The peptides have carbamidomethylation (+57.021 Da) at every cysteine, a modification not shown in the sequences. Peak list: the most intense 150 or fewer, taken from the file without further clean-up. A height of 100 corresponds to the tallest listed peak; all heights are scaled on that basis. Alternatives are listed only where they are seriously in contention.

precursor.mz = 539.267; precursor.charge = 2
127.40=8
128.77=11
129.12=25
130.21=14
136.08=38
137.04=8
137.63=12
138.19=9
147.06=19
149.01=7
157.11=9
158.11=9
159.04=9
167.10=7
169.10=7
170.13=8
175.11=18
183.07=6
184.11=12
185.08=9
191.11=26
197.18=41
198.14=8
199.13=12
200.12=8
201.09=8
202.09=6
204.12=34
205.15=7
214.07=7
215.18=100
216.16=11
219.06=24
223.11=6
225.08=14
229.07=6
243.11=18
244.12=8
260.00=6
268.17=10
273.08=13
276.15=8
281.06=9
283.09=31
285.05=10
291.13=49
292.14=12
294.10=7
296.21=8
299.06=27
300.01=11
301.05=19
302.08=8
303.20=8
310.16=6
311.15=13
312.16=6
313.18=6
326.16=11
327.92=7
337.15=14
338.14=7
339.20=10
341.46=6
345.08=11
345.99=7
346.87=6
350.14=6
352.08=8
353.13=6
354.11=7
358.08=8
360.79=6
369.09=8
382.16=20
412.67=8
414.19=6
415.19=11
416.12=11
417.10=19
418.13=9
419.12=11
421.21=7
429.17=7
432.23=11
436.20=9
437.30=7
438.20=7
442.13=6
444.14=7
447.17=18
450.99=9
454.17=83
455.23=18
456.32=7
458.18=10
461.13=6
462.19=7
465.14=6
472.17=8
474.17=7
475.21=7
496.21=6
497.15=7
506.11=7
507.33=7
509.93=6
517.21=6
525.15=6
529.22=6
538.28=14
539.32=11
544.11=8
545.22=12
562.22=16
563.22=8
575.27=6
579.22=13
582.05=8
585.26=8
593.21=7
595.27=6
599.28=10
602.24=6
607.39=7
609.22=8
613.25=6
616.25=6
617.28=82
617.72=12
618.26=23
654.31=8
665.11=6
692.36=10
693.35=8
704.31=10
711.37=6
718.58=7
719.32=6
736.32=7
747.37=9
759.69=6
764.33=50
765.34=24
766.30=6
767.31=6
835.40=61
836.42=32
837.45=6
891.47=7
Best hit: EIAFYYSGK (secure)
Modified residues: none
Elemental formula: C52H72N10O15
Calculated monoisotopic mass: 1076.5179 Da
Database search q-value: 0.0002
Measured neutral mass: 1076.519 Da
Order not fixed by the main ion series: E1-I2
Peaks accounted for: y1 (147.06); y2 (204.12); y3 (291.13); y4 (454.17); y5 (617.28); y6 (764.33); y7 (835.40); b2 (243.11); b4 (461.13); y1-H2O (129.12); y3-H2O (273.08); y4-H2O (436.20); y5-H2O (599.28); b2-H2O (225.08); b3-H2O (296.21); a2 (215.18); imm Y (136.08); y4 M+1 (455.23); y6 M+1 (765.34); y7 M+1 (836.42)

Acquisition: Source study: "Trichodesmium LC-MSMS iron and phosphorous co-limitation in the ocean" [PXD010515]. This sample is of Trichodesmium erythraeum IMS101 origin. Conditions of this sample: strain: IMS101. The proteins underwent trypsin digestion. Mass spectrometer: Orbitrap Fusion. MS2 resolution: low (0.5 m/z tolerance).